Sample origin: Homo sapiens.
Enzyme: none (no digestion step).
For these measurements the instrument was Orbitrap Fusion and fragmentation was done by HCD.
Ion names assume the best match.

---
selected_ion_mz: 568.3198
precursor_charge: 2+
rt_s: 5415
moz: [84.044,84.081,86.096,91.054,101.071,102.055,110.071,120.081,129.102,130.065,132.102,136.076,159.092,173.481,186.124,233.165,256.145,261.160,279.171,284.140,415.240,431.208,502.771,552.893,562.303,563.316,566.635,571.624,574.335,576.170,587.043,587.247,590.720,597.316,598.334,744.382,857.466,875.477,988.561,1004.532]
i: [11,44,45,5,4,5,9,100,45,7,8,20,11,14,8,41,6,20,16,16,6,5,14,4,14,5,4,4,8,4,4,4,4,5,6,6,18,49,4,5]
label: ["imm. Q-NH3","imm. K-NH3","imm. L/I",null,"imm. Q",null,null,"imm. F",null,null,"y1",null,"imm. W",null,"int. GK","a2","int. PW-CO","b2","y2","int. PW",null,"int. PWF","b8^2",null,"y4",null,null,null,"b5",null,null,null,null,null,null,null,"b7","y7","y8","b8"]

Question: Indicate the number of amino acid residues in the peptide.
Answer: 9 residues long.

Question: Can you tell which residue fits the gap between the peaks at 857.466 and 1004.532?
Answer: The gap amounts to 147.066; the matching residue is phenylalanine (F) at residue mass 147.068.

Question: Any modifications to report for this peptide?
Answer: No modification to report.

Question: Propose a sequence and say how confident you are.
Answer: FLGKQPWFL [99%]

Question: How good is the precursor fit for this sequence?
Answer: Error +2.2 ppm vs. calculated m/z 568.3186.

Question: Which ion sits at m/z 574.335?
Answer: The ion observed at m/z 574.335 is b5. It represents the first 5 residues (FLGKQ), charge 1+.

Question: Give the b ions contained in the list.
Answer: b2, b5, b7 and b8.

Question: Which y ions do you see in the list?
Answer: y1, y2, y4, y7 and y8.